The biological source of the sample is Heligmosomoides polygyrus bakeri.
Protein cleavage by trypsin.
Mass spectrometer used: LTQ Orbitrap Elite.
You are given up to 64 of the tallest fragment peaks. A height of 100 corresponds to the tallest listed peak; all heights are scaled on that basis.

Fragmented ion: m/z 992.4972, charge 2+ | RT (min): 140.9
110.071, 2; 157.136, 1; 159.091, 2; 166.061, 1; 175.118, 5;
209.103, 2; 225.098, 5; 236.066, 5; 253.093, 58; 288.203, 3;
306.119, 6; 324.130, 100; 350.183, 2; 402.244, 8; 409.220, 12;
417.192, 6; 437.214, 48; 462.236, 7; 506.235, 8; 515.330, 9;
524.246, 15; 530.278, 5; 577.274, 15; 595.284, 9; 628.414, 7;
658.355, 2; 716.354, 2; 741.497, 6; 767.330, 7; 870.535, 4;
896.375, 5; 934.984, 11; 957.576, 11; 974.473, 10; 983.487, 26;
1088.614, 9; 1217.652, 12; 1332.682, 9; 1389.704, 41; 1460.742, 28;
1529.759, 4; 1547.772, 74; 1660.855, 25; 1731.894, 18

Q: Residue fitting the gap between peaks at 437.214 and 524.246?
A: The gap comes to 87.032. The residue that fits is serine (S), residue mass 87.032.

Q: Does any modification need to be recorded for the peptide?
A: The answer is no.

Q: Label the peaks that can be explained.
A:
m/z 175.118: y1
m/z 288.203: y2
m/z 402.244: y3
m/z 515.330: y4
m/z 628.414: y5
m/z 741.497: y6
m/z 870.535: y7
m/z 957.576: y8
m/z 1088.614: y9
m/z 1217.652: y10
m/z 1332.682: y11
m/z 1389.704: y12
m/z 1460.742: y13
m/z 1547.772: y14
m/z 1660.855: y15
m/z 1731.894: y16
m/z 934.984: y17²⁺
m/z 253.093: b2
m/z 324.130: b3
m/z 437.214: b4
m/z 524.246: b5
m/z 595.284: b6
m/z 767.330: b8
m/z 896.375: b9
m/z 1529.759: y14-H2O
m/z 306.119: b3-H2O
m/z 506.235: b5-H2O
m/z 577.274: b6-H2O
m/z 225.098: a2
m/z 409.220: a4
m/z 983.487: precursor-H2O²⁺
m/z 209.103: internal HA
m/z 110.071: imm. H

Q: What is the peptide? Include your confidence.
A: {"DHAISAGDEMSELLLNLR": "99%"}

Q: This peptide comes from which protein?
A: EF-hand domain-containing protein (HPBE_LOCUS6979, A0A3P7XAC0), residues 116 to 133.

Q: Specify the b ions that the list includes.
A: b2, b3, b4, b5, b6, b8 and b9.